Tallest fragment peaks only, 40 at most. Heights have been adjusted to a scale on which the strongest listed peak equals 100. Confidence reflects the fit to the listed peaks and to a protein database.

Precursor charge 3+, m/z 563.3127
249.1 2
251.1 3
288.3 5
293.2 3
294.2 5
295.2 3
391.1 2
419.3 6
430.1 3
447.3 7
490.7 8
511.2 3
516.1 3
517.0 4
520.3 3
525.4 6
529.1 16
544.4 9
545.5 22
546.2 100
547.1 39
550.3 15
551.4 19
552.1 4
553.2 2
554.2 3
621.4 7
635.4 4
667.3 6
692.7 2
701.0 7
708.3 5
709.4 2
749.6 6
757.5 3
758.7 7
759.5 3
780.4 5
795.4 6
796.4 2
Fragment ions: 288.3 is y2 +LR, 419.3 is y3 +M, 550.3 is y4 +M, 621.4 is y5 +A, 708.3 is y6 +S, 795.4 is y7 +S, 758.7 is y14²⁺, 554.2 is b6, 667.3 is b7 +L, 780.4 is b8 +L, 709.4 is y6 M+1, 796.4 is y7 M+1
Best candidate: TANPVALLLSSAMMLR (confidence 99%)
Mods: none | Chemical formula: C73H130N20O21S2 | Calculated mass: 1686.9161 Da | Share of listed intensity explained: 19% | Bonds covered: 10 of 15 | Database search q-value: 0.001 | Protein's organism: Pisum sativum | Neutral mass: 1686.916 Da

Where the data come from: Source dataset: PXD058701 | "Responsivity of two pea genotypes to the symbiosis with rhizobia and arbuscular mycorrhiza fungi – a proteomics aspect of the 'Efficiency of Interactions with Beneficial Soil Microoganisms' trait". This one is from Lathyrus oleraceus. Sample conditions: strain: k-8274 (cv. Vendevil, highly responsive); material: root; treatment: Rhizobium leguminosarum bv. viciae RCAM 1026 + arbuscular mycorrhizal fungi; time: 4 weeks growth; medium: non-sterile soil. The peptides come from proteins digested with trypsin. Mass spectrometer LTQ Orbitrap, fragmentation CID. Expect fragment mass errors of up to 0.5 m/z.